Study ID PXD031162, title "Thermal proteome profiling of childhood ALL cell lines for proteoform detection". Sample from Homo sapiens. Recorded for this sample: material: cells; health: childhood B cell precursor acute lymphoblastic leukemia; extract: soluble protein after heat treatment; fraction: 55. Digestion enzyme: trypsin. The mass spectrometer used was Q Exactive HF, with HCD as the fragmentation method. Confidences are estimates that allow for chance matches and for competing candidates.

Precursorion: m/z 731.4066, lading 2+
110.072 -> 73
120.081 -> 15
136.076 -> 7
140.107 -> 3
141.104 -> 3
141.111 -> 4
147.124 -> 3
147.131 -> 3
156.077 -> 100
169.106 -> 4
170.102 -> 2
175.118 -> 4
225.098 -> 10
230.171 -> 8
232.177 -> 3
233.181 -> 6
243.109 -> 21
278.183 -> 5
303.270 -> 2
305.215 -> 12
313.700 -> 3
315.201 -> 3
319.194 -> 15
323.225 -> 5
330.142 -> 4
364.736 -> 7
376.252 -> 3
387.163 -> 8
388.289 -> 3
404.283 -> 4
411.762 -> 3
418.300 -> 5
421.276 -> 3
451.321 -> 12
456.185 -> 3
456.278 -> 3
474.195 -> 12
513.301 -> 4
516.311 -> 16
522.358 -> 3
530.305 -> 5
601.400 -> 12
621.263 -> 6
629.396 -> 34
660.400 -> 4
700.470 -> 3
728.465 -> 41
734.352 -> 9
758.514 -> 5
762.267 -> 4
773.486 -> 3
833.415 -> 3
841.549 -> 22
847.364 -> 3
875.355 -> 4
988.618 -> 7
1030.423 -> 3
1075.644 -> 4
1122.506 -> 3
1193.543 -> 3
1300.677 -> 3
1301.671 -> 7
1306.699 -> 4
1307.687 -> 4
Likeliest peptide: (+304.21)-PNIVLFSGSSH
Probability: 0.99
Mods: a TMTpro tag on the N-terminus
Matched intensity: 69%
Backbone bonds with an ion: 9 of 10
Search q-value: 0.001
Neutral mass: 1460.799 Da
Specificity: one end was not made by the enzyme
Order not shown by the fragments: P1-N2
Ions assigned: y1 = 156.077 | y2 = 243.109 | y3 = 330.142 | y4 = 387.163 | y5 = 474.195 | y6 = 621.263 | y7 = 734.352 | y8 = 833.415 | b2 = 516.311 | b3 = 629.396 | b4 = 728.465 | b5 = 841.549 | b6 = 988.618 | b7 = 1075.644 | y2-H2O = 225.098 | y5-H2O = 456.185 | a3 = 601.400 | a4 = 700.470 | imm H = 110.072 | imm F = 120.081 | cleaved tag = 305.215